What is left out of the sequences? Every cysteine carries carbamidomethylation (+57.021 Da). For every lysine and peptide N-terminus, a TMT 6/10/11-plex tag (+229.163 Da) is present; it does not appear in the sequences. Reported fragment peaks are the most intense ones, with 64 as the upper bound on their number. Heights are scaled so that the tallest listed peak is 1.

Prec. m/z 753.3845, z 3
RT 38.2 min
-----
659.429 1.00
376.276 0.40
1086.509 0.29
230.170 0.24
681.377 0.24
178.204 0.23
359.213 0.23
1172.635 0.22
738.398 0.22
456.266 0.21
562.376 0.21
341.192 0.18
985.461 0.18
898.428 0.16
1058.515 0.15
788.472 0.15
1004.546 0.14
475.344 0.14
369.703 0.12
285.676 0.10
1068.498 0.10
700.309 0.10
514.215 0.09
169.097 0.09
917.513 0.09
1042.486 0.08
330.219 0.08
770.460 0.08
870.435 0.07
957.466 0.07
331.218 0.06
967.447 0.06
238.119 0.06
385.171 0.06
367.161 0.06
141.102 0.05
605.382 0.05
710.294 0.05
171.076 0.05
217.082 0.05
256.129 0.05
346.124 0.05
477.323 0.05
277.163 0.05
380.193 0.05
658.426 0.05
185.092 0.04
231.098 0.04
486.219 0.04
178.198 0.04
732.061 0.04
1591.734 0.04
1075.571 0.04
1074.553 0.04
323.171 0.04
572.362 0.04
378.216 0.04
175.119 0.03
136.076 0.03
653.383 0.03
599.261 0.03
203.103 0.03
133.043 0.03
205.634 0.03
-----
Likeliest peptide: EPPQGCSTPASEEPSVK
Certainty: 0.99
Modifications: only the fixed ones
Formula: C90[13C]8H158N22[15N]2O34S
Calculated monoisotopic mass: 2257.1302 Da
Explained intensity: 77%
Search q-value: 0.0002
Observed mass: 2257.132 Da
Fragment matches: 133.043 is immonium C(cam), 141.102 is int. PA-CO, 169.097 is int. PA, 185.092 is int. PS, 217.082 is int. SE, 230.170 is tag ion, 238.119 is int. PAS-H2O, 256.129 is int. PAS, 323.171 is int. PPQ, 330.219 is y4++, 331.218 is a1, 346.124 is int. SEE, 359.213 is b1, 376.276 is y1, 380.193 is int. PPQG, 385.171 is int. PASE, 456.266 is b2, 475.344 is y2, 514.215 is int. PASEE, 562.376 is y3, 653.383 is a4, 659.429 is y4, 681.377 is b4, 738.398 is b5, 770.460 is y5-H2O, 788.472 is y5, 870.435 is a6, 898.428 is b6, 917.513 is y6, 957.466 is a7, 967.447 is b7-H2O, 985.461 is b7, 1004.546 is y7, 1058.515 is a8, 1068.498 is b8-H2O, 1086.509 is b8, 1172.635 is y9

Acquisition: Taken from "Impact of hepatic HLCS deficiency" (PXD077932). Biological source: Mus musculus. Recorded for this sample: run type: fraction series; material: liver; genotype: Hlcs floxed; time: 24 h fasted; tmt mix: eGFP-injected control and iCre-injected Hlcs liver knockout; fraction: 12. Digest: trypsin. Tandem mass spectra were obtained on Orbitrap Fusion Lumos by means of HCD fragmentation.